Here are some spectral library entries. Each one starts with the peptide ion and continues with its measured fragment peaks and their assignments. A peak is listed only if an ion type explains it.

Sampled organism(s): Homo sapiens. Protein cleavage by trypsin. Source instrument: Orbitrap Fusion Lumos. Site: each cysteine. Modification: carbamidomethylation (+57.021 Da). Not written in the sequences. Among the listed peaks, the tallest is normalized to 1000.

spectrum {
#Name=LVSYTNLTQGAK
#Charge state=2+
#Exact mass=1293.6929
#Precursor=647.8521
m/e	intensity	Ion
129.1019	191	y(1)-H2O
130.0861	46	y(1)-NH3
136.0755	94	Y immonium
147.1126	91	y(1)
185.1647	851	a(2)
187.1072	28	VS internal
201.1224	22	y(2)-NH3
213.1596	292	b(2)
215.1388	19	LT internal
216.0969	26	TN internal
223.1078	179	SY-CO internal
251.1026	44	SY internal
258.1460	17	y(3)-NH3
275.1714	83	y(3)
282.1815	52	b(3)-H2O
300.1912	88	b(3)
329.1826	33	TNL internal
352.1509	25	SYT internal
358.1697	23	TQGA internal
386.2039	53	y(4)-NH3
403.2302	91	y(4)
504.2782	196	y(5)
532.7722	29	y(10)-H2O++
533.2667	56	y(10)-NH3++
617.3617	92	y(6)
714.3781	30	y(7)-NH3
731.4069	185	y(7)
815.4276	26	y(8)-NH3
832.4514	423	y(8)
995.5132	143	y(9)
1064.5360	73	y(10)-H2O
1082.5465	1000	y(10)
1181.6133	84	y(11)
}
Confidence: firm

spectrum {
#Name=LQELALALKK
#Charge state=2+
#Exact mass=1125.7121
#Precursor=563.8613
m/e	intensity	Ion
129.1016	323	y(1)-H2O
130.0857	62	y(1)-NH3
147.1121	172	y(1)
214.1544	36	a(2)
225.1227	192	b(2)-NH3
242.1492	548	b(2)
242.1855	43	LK internal
256.1656	32	ALA internal
257.1965	28	y(2)-H2O
258.1074	62	QE internal
275.2074	116	y(2)
298.2125	25	LAL internal
354.1659	60	b(3)-NH3
369.2478	50	LALA internal
371.1900	196	b(3)
388.2901	62	y(3)
434.2851	26	y(8)-H2O++
459.3279	137	y(4)
484.2742	26	b(4)
498.8098	213	y(9)-NH3++
507.3189	97	y(9)++
538.2832	28	b(5)-NH3
572.4114	124	y(5)
643.4474	239	y(6)
756.5298	306	y(7)
867.5566	98	y(8)-H2O
885.5722	1000	y(8)
996.6044	151	y(9)-NH3
1013.6272	82	y(9)
}
Confidence: firm

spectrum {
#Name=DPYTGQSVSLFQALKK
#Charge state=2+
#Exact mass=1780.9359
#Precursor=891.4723
m/e	intensity	Ion
147.1122	141	y(1)
185.0919	361	a(2)
213.0871	497	b(2)
261.1239	146	PY internal
275.2071	211	y(2)
358.1398	282	b(3)-H2O
376.1504	632	b(3)
388.2888	162	y(3)
459.1934	250	b(4)-H2O
459.3330	281	y(4)
460.2555	290	LFQA internal
477.1997	303	b(4)
587.3922	294	y(5)
703.9076	218	y(13)++
734.4654	243	y(6)
749.3168	181	b(7)
833.9761	447	y(15)++
882.4742	225	p-H2O++
934.5786	839	y(8)
1120.6799	792	y(10)
1305.7600	1000	y(12)
1406.8181	820	y(13)
}
Confidence: firm